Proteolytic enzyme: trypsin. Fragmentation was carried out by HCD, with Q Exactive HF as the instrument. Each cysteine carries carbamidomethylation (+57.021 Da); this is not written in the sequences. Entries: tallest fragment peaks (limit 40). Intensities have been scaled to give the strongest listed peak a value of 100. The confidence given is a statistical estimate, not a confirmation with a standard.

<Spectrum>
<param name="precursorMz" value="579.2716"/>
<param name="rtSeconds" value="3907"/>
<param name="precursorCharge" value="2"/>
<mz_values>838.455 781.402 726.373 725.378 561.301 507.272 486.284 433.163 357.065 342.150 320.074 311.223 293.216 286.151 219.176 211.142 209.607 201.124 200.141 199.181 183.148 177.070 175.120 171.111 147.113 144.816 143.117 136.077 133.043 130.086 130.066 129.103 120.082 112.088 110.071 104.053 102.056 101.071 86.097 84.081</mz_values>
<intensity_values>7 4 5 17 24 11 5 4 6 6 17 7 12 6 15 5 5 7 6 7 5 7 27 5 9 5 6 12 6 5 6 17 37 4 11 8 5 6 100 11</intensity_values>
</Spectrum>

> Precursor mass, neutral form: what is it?
Neutral mass = 2 × (m/z − 1.00728) = 1156.529 Da.

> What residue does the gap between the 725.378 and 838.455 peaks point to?
The residue matching the gap of 113.077 is leucine or isoleucine (L/I), residue mass 113.084.

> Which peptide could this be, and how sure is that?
{"[+27.9949]-MCLFAGFQR": "fairly high, 85%"}

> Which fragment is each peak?
86.097 immonium L/I | 101.071 immonium Q | 104.053 immonium M | 112.088 immonium R-NH3 | 120.082 immonium F | 133.043 immonium C(cam) | 175.120 y1 | 286.151 y2-NH3 | 320.074 b2 | 433.163 b3 | 507.272 y4 | 725.378 y6 | 838.455 y7

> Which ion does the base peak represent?
Ion: immonium L/I. m/z: 86.097. Corresponds to the immonium ion of leucine or isoleucine.

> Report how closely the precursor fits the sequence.
The error is +11.1 ppm relative to the theoretical m/z of 579.2652.

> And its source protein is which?
Heterogeneous nuclear ribonucleoprotein U (HNRNPU, Q00839), residues 593 to 601.